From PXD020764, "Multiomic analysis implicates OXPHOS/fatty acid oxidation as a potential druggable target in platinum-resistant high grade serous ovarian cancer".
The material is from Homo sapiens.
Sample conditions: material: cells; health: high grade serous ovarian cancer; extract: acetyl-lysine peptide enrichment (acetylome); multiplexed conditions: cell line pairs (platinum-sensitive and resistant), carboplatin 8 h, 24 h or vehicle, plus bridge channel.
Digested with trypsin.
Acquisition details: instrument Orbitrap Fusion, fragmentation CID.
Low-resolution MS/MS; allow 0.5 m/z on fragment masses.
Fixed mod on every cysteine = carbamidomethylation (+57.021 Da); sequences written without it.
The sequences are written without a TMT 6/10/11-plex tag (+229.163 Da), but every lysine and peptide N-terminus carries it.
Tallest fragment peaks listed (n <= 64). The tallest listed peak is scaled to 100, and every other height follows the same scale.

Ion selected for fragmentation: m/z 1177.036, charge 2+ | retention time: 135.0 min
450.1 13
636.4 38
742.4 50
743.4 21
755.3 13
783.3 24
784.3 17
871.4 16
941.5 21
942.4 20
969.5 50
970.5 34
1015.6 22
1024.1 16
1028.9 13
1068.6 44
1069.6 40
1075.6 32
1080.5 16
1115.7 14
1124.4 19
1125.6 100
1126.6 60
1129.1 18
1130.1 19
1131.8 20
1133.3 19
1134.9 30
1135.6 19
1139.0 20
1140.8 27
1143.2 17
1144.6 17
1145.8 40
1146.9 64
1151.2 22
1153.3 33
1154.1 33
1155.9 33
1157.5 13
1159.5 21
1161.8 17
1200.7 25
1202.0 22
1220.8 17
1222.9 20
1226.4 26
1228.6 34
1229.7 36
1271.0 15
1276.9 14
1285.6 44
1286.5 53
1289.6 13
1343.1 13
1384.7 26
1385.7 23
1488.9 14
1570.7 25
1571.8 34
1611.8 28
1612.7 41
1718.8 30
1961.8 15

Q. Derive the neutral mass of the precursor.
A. The m/z less the proton mass (1.00728), all multiplied by 2, is 2352.057 Da.

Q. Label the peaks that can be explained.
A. 1125.6 (y10); 1126.6 (y10 isotope); 742.4 (y5); 969.5 (b5); 1068.6 (b6); 1285.6 (y11); 636.4 (b3); 1228.6 (b7); 970.5 (b5 isotope); 1611.8 (b12); 1384.7 (y12); 1570.7 (y13); 1200.7 (a7); 783.3 (b4); 1385.7 (y12 isotope); 941.5 (a5); 743.4 (y5 isotope)

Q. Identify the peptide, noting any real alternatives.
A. YGWFWVCPGGGDICMYR (confidence 0.99)

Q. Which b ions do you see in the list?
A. b3, b4, b5, b6, b7 and b12.

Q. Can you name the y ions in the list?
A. y5, y10, y11, y12 and y13.

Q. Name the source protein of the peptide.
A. Zinc finger CCCH domain-containing protein 15 (ZC3H15, Q8WU90), residues 192 to 208.